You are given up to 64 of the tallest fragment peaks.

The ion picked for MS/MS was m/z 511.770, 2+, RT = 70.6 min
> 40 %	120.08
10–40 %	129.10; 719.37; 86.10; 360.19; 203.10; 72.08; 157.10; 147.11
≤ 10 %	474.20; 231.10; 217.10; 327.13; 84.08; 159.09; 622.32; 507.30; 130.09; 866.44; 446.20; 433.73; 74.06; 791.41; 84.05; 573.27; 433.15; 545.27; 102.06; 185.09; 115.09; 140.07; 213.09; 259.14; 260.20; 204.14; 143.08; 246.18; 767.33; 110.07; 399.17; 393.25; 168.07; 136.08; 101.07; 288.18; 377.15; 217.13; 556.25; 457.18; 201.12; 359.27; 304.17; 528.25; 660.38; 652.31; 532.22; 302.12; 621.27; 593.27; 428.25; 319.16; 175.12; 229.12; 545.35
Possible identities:
  GVFPDNFVK 0.99
Modified residues: none
Elemental formula: C49H71N11O13
Matched intensity: 66%
Cleavages seen: 7 of 8
Marked peaks: 72.08 imm. V, 84.08 imm. K-NH3, 120.08 imm. F, 129.10 a2+, 130.09 y1-NH3+, 147.11 y1+, 157.10 b2+, 185.09 PD-CO internal, 213.09 PD internal, 246.18 y2+, 304.17 b3+, 327.13 PDN internal, 360.19 y6++, 377.15 DNF internal, 393.25 y3+, 433.73 y7++, 474.20 FPDN internal, 507.30 y4+, 573.27 PDNFV internal, 622.32 y5+, 719.37 y6+, 866.44 y7+

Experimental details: The material is from Homo sapiens. Sample conditions: time: 7 h; method: label-free. enzyme=trypsin. The spectra were recorded with HCD fragmentation.